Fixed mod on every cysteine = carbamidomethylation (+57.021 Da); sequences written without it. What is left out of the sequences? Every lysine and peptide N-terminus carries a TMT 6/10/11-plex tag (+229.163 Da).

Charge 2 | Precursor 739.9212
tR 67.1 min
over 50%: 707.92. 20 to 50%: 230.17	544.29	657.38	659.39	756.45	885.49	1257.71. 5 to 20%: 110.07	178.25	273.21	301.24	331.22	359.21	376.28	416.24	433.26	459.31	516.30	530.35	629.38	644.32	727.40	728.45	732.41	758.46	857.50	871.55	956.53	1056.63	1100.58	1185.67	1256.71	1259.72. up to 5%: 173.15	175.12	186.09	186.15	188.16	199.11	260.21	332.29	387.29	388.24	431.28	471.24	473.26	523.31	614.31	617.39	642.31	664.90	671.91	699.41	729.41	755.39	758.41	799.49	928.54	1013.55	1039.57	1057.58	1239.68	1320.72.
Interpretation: EGQLVEAM(+15.99)K
Chance of being right: 99%
Calculated monoisotopic mass: 1477.8216 Da
Mass error: +4.2 ppm
Bond coverage: 8 of 8
From protein: Chromosome segregation ATPase-like protein (Dhaf_0670, B8FVU9)
Precursor neutral mass: 1477.828 Da
Residues whose order the peaks leave open: none
Assignments: {"precursor-CH4SO 2+": 707.92, "whole tag": 230.17, "b3": 544.29, "b4": 657.38, "b6": 885.49, "b5": 756.45, "y4-CH4SO": 659.39, "y1": 376.28, "y3-CH4SO": 530.35, "a4": 629.38, "b1": 359.21, "b7": 956.53, "a3": 516.30, "y5-CH4SO": 758.46, "y2-CH4SO": 459.31, "a5": 728.45, "y8-CH4SO": 1056.63, "a1": 331.22, "a6": 857.50, "y6-CH4SO": 871.55, "b2": 416.24, "b8-CH4SO": 1039.57, "y2": 523.31, "a7": 928.54, "a2": 388.24}

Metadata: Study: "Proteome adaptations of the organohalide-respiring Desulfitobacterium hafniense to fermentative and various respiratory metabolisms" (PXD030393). Organism of origin: Desulfitobacterium hafniense DCB-2. The sample: strain: DCB-2; material: cells; extract: OFF-Gel peptide fraction; fraction: 02. Protein digestion was performed with trypsin. MS2 spectra: HCD, acquired on Orbitrap Fusion Lumos.